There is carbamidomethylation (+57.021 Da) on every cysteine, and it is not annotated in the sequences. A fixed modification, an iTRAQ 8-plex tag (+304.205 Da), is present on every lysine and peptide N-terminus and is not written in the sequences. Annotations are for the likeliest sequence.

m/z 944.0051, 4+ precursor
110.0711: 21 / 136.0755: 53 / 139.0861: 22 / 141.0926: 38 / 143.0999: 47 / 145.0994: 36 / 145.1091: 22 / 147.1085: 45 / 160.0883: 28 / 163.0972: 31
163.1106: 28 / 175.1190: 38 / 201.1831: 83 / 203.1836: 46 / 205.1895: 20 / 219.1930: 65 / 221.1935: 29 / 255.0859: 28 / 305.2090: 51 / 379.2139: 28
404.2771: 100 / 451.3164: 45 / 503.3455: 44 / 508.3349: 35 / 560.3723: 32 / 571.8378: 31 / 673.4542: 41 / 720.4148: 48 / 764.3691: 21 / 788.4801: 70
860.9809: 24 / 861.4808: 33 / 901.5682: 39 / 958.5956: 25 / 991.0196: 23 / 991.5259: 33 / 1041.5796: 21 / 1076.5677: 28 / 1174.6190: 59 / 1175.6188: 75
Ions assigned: 175.12 is y1; 379.21 is y3; 404.28 is b1; 503.35 is b2; 560.37 is b3; 673.45 is b4; 764.37 is y7; 788.48 is b5; 860.98 is y14²⁺; 861.48 is y14²⁺ iso1; 901.57 is b6; 958.60 is b7; 991.02 is y16²⁺; 991.53 is y16²⁺ iso1; 1174.62 is y11; 1175.62 is y11 iso1
Top hit: VVGIDLGTTNSCVAVMEGGKPTVIANAEGFR via the M+2 peak 80%; alternatively VVGIDLGTTN[+0.9840]SCVAVMEGGKPTVIANAEGFR via the M+1 peak 10%
Either deamidation, or the instrument picked a heavier isotope.
Source protein: Chaperone protein DnaK (dnaK, B0JTZ6) | Species: Microcystis aeruginosa | Neutral mass: 3771.991 Da (M+2 peak)

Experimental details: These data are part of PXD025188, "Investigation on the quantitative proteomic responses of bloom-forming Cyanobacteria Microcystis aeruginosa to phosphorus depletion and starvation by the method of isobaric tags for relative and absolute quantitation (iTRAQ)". The sample was taken from Microcystis aeruginosa. Recorded for this sample: strain: FACHB-905; material: cells; medium: BG-11 with varied phosphorus; time: 7 days; mixed conditions: phosphorus 5.4 mg/L (2 replicates), 0.054 mg/L (3 replicates), 0 mg/L (3 replicates); fraction: SCX fraction 7. Digestion of the proteins employed trypsin. Spectra from Q Exactive HF, fragmentation method HCD.